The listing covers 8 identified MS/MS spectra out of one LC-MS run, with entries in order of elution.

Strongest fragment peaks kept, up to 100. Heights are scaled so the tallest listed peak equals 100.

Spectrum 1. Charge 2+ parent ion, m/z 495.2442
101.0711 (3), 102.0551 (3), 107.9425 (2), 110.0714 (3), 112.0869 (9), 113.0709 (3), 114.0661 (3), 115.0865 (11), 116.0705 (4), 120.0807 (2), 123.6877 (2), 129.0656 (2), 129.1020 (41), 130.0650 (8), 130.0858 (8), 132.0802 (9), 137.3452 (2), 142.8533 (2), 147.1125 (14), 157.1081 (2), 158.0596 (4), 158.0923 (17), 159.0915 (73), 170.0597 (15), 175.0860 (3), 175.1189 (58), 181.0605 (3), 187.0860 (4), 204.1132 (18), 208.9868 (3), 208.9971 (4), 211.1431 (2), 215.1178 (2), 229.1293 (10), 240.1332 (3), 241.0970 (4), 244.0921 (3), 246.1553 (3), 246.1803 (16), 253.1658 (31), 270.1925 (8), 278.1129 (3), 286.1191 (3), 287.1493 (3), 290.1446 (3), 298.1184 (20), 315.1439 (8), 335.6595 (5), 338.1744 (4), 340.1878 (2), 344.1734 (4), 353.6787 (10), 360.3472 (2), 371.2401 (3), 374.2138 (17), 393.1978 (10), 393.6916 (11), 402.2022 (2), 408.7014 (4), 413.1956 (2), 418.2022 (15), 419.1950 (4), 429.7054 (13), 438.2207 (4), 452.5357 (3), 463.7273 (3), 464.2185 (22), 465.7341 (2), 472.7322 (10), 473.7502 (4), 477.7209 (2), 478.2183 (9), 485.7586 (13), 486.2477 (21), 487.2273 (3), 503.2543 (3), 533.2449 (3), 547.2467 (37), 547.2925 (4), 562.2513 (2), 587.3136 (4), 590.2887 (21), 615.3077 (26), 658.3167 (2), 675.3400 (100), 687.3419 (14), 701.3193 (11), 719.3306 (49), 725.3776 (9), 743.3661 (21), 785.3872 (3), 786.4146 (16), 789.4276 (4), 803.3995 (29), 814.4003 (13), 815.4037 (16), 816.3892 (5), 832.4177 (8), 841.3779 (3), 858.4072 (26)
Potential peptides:
  WQKEQDR | secure, 99%
Intensity explained: 38% | Backbone bonds with an ion: 6 of 6 | Species: Homo sapiens
Annotation:
175.1189,y1
290.1446,y2
418.2022,y3
547.2467,y4
675.3400,y5
338.1744,y5++
803.3995,y6
402.2022,y6++
315.1439,b2
157.1081,y1-H2O
158.0923,y1-NH3
658.3167,y5-NH3
785.3872,y6-H2O
393.1978,y6-H2O++
393.6916,y6-NH3++
298.1184,b2-NH3
287.1493,a2
101.0711,Q immonium
102.0551,E immonium
112.0869,R-NH3 immonium
159.0915,W immonium
Another precursor seems to contribute: LRESEQAR, 2+, precursor 494.76. Ions: y2 246.1553, b2 270.1925, y3 374.2138, y4 503.2543, y5 590.2887, b5 615.3077, y6 719.3306, b6 743.3661, b7 814.4003

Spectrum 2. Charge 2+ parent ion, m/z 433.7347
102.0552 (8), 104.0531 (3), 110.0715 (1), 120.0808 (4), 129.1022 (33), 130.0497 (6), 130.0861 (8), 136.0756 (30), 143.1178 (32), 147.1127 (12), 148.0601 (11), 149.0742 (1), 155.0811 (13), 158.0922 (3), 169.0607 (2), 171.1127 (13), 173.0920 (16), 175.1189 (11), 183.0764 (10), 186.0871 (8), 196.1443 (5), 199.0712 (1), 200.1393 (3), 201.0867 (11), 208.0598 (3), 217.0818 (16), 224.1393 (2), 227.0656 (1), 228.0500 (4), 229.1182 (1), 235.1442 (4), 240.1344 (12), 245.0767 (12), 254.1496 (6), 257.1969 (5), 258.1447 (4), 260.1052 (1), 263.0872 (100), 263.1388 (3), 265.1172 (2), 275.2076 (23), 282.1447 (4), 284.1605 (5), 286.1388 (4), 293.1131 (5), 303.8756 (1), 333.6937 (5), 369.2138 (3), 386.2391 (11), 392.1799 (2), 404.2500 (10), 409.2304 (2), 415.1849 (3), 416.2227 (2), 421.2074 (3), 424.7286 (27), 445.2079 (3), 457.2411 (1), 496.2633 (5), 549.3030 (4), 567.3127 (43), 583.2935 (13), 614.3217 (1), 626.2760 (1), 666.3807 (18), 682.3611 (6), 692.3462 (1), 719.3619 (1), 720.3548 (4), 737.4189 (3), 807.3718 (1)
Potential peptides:
  EAVYEKK | secure, 99%
Intensity explained: 59% | Backbone bonds with an ion: 6 of 6 | Species: Homo sapiens
Annotation:
147.1127,y1
275.2076,y2
404.2500,y3
567.3127,y4
284.1605,y4++
666.3807,y5
333.6937,y5++
737.4189,y6
369.2138,y6++
201.0867,b2
720.3548,b6
129.1022,y1-H2O
130.0861,y1-NH3
257.1969,y2-H2O
386.2391,y3-H2O
549.3030,y4-H2O
183.0764,b2-H2O
282.1447,b3-H2O
445.2079,b4-H2O
102.0552,a1
173.0920,a2
424.7286,p-H2O++
143.1178,internal AV-CO
171.1127,internal AV
235.1442,internal VY-CO
240.1344,internal EK-H2O
258.1447,internal EK
263.1388,internal VY
265.1172,internal YE-CO
293.1131,internal YE
392.1799,internal VYE
421.2074,internal YEK
136.0756,Y immonium

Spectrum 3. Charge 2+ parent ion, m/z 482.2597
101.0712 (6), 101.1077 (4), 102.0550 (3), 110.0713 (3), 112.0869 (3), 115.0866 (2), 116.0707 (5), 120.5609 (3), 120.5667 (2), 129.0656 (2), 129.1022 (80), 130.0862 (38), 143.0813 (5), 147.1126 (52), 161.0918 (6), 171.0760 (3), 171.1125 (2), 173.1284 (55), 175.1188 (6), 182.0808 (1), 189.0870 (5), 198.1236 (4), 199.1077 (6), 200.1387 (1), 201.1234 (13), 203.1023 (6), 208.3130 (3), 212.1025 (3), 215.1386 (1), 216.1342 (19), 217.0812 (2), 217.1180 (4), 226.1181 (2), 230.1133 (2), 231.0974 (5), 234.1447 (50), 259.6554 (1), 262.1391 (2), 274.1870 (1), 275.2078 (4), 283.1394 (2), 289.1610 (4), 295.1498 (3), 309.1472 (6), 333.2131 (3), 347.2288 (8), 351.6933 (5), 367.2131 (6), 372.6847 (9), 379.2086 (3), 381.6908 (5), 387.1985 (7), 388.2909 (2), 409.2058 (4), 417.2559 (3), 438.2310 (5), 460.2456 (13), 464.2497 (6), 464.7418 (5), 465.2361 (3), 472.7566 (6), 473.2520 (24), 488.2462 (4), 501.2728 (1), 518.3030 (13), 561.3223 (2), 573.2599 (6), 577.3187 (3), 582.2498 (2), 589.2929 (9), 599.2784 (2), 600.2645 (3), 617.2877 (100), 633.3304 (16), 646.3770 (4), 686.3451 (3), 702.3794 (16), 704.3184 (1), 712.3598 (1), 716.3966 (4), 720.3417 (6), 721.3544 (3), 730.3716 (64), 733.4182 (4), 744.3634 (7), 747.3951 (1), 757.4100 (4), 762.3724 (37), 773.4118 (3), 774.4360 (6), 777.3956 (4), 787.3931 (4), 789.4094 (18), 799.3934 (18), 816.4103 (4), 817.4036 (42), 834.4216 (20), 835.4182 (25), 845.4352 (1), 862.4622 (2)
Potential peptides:
  TERTEISK | secure, 99%
Intensity explained: 68% | Backbone bonds with an ion: 7 of 7 | Species: Homo sapiens
Annotation:
147.1126,y1
234.1447,y2
347.2288,y3
577.3187,y5
289.1610,y5++
733.4182,y6
367.2131,y6++
862.4622,y7
231.0974,b2
387.1985,b3
488.2462,b4
617.2877,b5
309.1472,b5++
730.3716,b6
817.4036,b7
409.2058,b7++
129.1022,y1-H2O
130.0862,y1-NH3
216.1342,y2-H2O
217.1180,y2-NH3
716.3966,y6-NH3
845.4352,y7-NH3
599.2784,b5-H2O
600.2645,b5-NH3
712.3598,b6-H2O
799.3934,b7-H2O
203.1023,a2
589.2929,a5
702.3794,a6
789.4094,a7
473.2520,p-H2O++
173.1284,internal IS-CO
201.1234,internal IS
101.1077,K immonium
102.0550,E immonium
112.0869,R-NH3 immonium
Another precursor seems to contribute: KGSEVESVK, 2+, precursor 481.76. Ions: y3 333.2131, y5 561.3223, y7 777.3956, b8 816.4103, y8 834.4216

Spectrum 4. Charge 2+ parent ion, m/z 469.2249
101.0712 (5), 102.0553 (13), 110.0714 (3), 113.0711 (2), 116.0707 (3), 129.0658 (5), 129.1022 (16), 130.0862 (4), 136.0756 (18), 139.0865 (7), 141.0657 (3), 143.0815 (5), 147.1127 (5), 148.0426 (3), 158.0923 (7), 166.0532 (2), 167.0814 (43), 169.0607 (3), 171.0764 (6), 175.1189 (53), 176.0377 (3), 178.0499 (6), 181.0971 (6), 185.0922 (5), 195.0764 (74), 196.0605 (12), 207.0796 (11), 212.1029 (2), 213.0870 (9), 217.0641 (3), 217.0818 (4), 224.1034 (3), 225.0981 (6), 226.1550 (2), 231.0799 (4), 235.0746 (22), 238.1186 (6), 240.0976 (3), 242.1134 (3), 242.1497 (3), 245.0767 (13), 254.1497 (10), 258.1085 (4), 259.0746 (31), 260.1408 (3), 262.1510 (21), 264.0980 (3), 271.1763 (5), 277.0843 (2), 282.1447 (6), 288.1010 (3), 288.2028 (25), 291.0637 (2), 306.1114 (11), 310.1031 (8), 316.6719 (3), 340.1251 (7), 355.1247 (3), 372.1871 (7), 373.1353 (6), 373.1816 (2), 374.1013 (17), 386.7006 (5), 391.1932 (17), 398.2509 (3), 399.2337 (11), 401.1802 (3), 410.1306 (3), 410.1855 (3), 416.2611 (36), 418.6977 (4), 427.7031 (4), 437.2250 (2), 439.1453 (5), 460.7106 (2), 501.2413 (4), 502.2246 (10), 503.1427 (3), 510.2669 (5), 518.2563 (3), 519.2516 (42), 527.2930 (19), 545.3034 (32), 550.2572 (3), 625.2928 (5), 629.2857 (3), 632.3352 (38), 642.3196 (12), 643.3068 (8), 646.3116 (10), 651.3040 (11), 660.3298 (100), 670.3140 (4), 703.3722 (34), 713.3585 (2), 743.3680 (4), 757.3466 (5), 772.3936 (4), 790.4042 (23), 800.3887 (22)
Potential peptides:
  M[Oxidation]SALQESR | secure, 99%
Intensity explained: 32% | Backbone bonds with an ion: 7 of 7
Annotation:
175.1189,y1
262.1510,y2
391.1932,y3
519.2516,y4
632.3352,y5
316.6719,y5++
703.3722,y6
790.4042,y7
235.0746,b2
306.1114,b3
158.0923,y1-NH3
373.1816,y3-H2O
501.2413,y4-H2O
502.2246,y4-NH3
772.3936,y7-H2O
386.7006,y7-H2O++
171.0764,b2-CH4SO
217.0641,b2-H2O
242.1134,b3-CH4SO
288.1010,b3-H2O
207.0796,a2
437.2250,p-CH4SO++
460.7106,p-NH3++
101.0712,Q immonium
102.0553,E immonium

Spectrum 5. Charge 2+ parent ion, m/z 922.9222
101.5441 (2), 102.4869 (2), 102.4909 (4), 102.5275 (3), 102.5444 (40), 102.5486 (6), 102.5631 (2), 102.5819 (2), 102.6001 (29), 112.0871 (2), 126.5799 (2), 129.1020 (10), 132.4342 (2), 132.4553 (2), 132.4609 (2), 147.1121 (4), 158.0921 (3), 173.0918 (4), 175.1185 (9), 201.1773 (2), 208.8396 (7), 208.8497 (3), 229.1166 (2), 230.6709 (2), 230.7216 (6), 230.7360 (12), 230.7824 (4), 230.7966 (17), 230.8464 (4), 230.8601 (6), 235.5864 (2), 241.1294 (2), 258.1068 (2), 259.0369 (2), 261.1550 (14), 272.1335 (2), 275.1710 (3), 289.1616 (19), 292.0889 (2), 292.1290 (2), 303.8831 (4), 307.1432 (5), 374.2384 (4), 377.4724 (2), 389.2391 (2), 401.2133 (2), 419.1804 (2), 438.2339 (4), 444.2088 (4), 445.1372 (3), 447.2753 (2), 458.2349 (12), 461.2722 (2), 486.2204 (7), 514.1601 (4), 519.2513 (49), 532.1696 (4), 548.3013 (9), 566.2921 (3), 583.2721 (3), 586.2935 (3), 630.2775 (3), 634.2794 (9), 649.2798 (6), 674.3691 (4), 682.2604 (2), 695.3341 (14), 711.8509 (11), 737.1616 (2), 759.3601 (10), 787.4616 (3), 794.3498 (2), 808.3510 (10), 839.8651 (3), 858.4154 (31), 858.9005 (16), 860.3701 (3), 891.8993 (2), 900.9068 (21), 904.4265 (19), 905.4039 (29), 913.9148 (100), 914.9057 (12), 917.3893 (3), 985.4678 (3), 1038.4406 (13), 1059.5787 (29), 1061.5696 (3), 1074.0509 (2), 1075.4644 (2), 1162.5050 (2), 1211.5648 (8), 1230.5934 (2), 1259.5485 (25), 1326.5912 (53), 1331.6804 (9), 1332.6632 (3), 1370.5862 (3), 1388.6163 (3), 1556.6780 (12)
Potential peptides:
  EATRQPSGTGPEDTEGGR | secure, 99%
Intensity explained: 38% | Backbone bonds with an ion: 10 of 17 | Species: Homo sapiens
Annotation:
175.1185,y1
289.1616,y3
519.2513,y5
634.2794,y6
860.3701,y8
917.3893,y9
1075.4644,y11
1162.5050,y12
1259.5485,y13
630.2775,y13++
458.2349,b4
586.2935,b5
985.4678,b10
1211.5648,b12
1326.5912,b13
1556.6780,b15
158.0921,y1-NH3
272.1335,y3-NH3
1370.5862,y14-NH3
173.0918,a2
913.9148,p-H2O++
112.0871,R-NH3 immonium

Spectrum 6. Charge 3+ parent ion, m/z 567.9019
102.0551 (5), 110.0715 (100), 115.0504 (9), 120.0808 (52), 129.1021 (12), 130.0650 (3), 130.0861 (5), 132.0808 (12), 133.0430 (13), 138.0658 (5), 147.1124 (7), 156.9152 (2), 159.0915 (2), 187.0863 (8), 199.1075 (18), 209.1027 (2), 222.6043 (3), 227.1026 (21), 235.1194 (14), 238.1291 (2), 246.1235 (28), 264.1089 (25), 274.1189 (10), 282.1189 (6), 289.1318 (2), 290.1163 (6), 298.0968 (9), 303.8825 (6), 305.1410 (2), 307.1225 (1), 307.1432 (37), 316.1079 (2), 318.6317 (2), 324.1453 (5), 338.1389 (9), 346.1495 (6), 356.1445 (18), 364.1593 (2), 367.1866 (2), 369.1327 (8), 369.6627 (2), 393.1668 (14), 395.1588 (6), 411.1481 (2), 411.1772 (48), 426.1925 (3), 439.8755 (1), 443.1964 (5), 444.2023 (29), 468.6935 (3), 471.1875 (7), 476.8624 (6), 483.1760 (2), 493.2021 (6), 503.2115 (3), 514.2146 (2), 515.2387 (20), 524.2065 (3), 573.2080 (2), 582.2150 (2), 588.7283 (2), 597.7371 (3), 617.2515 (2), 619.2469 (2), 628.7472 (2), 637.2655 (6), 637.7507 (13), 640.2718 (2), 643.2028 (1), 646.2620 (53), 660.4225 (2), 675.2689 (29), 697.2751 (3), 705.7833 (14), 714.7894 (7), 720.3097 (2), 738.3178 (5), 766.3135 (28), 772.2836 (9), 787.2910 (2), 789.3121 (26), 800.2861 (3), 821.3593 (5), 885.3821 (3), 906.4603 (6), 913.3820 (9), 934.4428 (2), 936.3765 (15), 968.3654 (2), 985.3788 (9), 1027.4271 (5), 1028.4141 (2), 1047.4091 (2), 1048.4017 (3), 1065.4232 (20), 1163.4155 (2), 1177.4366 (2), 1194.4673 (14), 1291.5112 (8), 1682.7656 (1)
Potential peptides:
  SWHPEEFNC[Carbamidomethyl]AHC[Carbamidomethyl]K | secure, 99%
Intensity explained: 84% | Backbone bonds with an ion: 11 of 12 | Species: Homo sapiens
Annotation:
147.1124,y1
307.1432,y2
444.2023,y3
222.6043,y3++
515.2387,y4
675.2689,y5
338.1389,y5++
789.3121,y6
395.1588,y6++
936.3765,y7
468.6935,y7++
1065.4232,y8
1194.4673,y9
597.7371,y9++
1291.5112,y10
646.2620,y10++
714.7894,y11++
476.8624,y11+++
274.1189,b2
411.1772,b3
637.2655,b5
766.3135,b6
913.3820,b7
1027.4271,b8
514.2146,b8++
129.1021,y1-H2O
130.0861,y1-NH3
289.1318,y2-H2O
290.1163,y2-NH3
426.1925,y3-H2O
772.2836,y6-NH3
1047.4091,y8-H2O
1048.4017,y8-NH3
524.2065,y8-H2O++
1177.4366,y9-NH3
588.7283,y9-H2O++
637.7507,y10-NH3++
705.7833,y11-H2O++
393.1668,b3-H2O
246.1235,a2
738.3178,a6
885.3821,a7
199.1075,internal PE-CO
209.1027,internal AH
227.1026,internal PE
235.1194,internal HP
298.0968,internal HC[Carbamidomethyl]
324.1453,internal WH
346.1495,internal HPE-H2O
356.1445,internal PEE
364.1593,internal HPE
369.1327,internal C[Carbamidomethyl]AH
483.1760,internal NC[Carbamidomethyl]AH
493.2021,internal HPEE
503.2115,internal PEEF
617.2515,internal PEEFN
102.0551,E immonium
110.0715,H immonium
120.0808,F immonium
133.0430,C(cam) immonium
159.0915,W immonium

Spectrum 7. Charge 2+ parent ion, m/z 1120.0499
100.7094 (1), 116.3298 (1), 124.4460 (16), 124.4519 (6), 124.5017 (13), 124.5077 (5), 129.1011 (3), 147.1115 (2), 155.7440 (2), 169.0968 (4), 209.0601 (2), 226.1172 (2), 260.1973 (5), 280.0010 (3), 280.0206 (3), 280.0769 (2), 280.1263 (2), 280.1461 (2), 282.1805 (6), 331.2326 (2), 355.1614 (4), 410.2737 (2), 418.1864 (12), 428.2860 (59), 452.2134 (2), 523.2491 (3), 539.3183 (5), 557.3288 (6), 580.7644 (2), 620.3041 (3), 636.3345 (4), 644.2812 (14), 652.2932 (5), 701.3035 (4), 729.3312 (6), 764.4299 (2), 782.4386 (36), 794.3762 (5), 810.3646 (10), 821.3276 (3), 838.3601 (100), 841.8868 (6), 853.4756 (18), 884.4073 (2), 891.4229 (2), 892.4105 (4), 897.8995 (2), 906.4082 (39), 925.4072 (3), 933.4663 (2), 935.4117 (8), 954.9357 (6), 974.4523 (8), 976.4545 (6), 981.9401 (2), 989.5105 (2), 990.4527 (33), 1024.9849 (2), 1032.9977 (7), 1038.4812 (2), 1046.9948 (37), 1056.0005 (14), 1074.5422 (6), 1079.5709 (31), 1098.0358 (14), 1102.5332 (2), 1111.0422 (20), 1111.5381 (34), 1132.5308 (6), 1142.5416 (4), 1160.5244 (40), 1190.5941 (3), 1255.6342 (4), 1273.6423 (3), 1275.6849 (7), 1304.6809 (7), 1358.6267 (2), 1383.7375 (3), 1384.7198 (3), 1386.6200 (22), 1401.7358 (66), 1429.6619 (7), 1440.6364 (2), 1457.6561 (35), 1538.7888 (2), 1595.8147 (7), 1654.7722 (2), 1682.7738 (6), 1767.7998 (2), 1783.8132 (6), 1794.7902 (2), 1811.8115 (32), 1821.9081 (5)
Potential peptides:
  TC[Carbamidomethyl]RPEGHPPQPEAPQEPALK | secure, 99%
Intensity explained: 84% | Backbone bonds with an ion: 14 of 19 | Species: Homo sapiens
Annotation:
147.1115,y1
260.1973,y2
331.2326,y3
428.2860,y4
557.3288,y5
782.4386,y7
853.4756,y8
1079.5709,y10
1304.6809,y12
1401.7358,y13
1538.7888,y14
1595.8147,y15
1821.9081,y17
989.5105,y18++
418.1864,b3
644.2812,b5
701.3035,b6
838.3601,b7
935.4117,b8
1160.5244,b10
580.7644,b10++
1386.6200,b12
1457.6561,b13
729.3312,b13++
1682.7738,b15
841.8868,b15++
1811.8115,b16
906.4082,b16++
954.9357,b17++
990.4527,b18++
1046.9948,b19++
129.1011,y1-H2O
410.2737,y4-H2O
539.3183,y5-H2O
764.4299,y7-H2O
1190.5941,y11-NH3
1384.7198,y13-NH3
821.3276,b7-NH3
1440.6364,b13-NH3
1794.7902,b16-NH3
897.8995,b16-NH3++
981.9401,b18-NH3++
1038.4812,b19-NH3++
810.3646,a7
1132.5308,a10
1358.6267,a12
1429.6619,a13
1654.7722,a15
1783.8132,a16
1111.0422,p-H2O++
1111.5381,p-NH3++
169.0968,internal AP
226.1172,internal PQ
282.1805,internal PAL
355.1614,internal QPE
452.2134,internal PQPE
523.2491,internal PQPEA
620.3041,internal PPQPEA
636.3345,internal PQEPAL
652.2932,internal PEAPQE

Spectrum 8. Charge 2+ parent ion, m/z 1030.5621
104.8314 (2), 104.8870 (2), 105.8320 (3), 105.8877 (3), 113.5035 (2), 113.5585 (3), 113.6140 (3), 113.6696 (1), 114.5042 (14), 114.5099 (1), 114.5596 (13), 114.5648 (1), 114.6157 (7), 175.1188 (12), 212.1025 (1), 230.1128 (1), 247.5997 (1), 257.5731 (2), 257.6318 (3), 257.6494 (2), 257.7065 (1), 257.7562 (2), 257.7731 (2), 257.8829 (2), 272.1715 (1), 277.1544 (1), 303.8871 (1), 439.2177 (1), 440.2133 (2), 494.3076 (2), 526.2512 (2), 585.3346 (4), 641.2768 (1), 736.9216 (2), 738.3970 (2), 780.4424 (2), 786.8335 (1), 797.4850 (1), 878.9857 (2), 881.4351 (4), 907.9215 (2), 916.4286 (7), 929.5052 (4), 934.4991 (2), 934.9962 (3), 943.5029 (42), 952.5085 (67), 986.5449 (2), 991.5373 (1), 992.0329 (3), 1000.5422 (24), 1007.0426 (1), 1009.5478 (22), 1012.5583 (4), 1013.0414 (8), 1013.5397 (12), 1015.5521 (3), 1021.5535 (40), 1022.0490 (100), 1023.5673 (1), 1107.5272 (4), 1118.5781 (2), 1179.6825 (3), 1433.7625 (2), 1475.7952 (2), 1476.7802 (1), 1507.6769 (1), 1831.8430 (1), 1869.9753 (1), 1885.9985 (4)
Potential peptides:
  LWSNSHRPELVRPALER | probable, 90%
Intensity explained: 47% | Backbone bonds with an ion: 7 of 16 | Species: Homo sapiens
Annotation:
175.1188,y1
585.3346,y5
1179.6825,y10
736.9216,y12++
780.4424,y13++
881.4351,b7
1107.5272,b9
1475.7952,b12
738.3970,b12++
878.9857,b15++
1885.9985,b16
943.5029,b16++
934.4991,b16-H2O++
934.9962,b16-NH3++
272.1715,a2
1021.5535,p-H2O++
1022.0490,p-NH3++

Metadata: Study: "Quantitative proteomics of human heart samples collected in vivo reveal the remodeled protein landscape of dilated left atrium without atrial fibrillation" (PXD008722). Biological source: Homo sapiens. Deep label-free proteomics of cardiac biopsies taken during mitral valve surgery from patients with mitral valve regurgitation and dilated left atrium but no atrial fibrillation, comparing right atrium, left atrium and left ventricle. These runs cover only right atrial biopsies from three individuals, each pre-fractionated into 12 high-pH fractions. Recorded for this sample: material: right atrium biopsy; clinical group: mitral valve regurgitation; fraction: 5. The proteins underwent trypsin digestion. The instrument was Q Exactive, and the fragmentation method was HCD.